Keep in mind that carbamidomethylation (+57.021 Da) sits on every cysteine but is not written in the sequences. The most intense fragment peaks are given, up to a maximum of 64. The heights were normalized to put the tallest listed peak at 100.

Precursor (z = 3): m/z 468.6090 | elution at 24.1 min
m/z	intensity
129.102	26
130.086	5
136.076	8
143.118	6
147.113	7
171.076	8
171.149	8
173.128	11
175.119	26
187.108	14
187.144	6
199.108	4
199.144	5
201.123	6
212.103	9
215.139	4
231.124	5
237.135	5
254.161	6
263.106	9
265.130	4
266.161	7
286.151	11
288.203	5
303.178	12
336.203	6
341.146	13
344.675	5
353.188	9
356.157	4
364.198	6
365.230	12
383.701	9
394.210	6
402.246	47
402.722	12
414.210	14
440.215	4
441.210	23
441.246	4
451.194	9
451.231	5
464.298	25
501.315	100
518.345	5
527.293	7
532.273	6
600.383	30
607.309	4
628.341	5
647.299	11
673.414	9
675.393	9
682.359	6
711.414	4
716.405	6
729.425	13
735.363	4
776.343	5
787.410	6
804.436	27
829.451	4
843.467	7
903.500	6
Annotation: y1 at 175.119, y2 at 303.178, y3 at 402.246, y4 at 501.315, y5 at 600.383, y6 at 729.425, y7 at 843.467, b2 at 266.161, b3 at 365.230, b4 at 464.298, b6 at 675.393, b7 at 804.436, b7(2+) at 402.722, b8 at 903.500, y2-17 at 286.151, y6-18 at 711.414, b7-17 at 787.410, b7-17(2+) at 394.210, internal-VV-28 at 171.149, internal-VV at 199.144, internal-PN at 212.103, internal-HV at 237.135, internal-HVV at 336.203, internal-PNE at 341.146, internal-VPNE at 440.215
Sequence: KHVVPNEVVVQR
Chance of being right: 99%
Runners-up: -
PTMs: none; Molecular formula: C62H106N20O17; Matched intensity: 58%; Observed mass: 1402.805 Da; Specificity: one end was not made by the enzyme; Residues the ladder does not order: K1-H2

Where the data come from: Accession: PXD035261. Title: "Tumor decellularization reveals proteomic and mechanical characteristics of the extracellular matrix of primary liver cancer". This one is from Homo sapiens. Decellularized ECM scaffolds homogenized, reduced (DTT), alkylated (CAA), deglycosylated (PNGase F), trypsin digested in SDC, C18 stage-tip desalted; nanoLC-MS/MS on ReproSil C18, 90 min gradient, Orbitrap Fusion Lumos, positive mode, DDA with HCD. Enzyme used for proteolysis: trypsin. Note that the data were acquired on Orbitrap Fusion Lumos with HCD fragmentation.